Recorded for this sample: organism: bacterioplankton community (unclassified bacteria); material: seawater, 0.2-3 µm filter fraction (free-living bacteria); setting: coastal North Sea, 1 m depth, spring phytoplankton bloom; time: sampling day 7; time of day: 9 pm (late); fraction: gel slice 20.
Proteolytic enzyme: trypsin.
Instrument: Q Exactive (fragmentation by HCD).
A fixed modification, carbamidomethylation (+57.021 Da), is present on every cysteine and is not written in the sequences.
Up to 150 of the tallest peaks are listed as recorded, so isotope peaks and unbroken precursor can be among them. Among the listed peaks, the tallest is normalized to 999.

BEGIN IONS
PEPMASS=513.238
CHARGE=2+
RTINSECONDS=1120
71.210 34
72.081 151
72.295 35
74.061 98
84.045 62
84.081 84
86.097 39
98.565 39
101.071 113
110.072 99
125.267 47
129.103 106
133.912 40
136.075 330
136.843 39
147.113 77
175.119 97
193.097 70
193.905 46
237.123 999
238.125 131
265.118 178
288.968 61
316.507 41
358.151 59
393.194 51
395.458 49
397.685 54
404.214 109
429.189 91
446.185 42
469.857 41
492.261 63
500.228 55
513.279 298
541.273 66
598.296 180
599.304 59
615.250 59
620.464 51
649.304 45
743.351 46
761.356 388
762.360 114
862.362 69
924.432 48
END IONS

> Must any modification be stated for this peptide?
No.

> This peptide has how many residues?
9 residues long.

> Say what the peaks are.
- y1, 147.113
- y4, 404.214
- y5, 541.273
- y6, 598.296
- y7, 761.356
- b2, 265.118
- y1-H2O, 129.103
- y7-H2O, 743.351
- a1, 74.061
- a2, 237.123
- int. YGH, 358.151
- int. YGHA, 429.189
- imm(K-NH3), 84.081
- imm(H), 110.072
- imm(Y), 136.075
- a2 M+1, 238.125
- y6 M+1, 599.304
- y7 M+1, 762.360

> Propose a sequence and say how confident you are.
TYYGHAADK 0.99

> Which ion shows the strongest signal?
The signal at m/z 237.123 corresponds to a2, namely the first 2 residues (TY), charge 1+, minus CO.

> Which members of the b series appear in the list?
b2.

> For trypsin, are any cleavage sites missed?
Missed cleavages: none.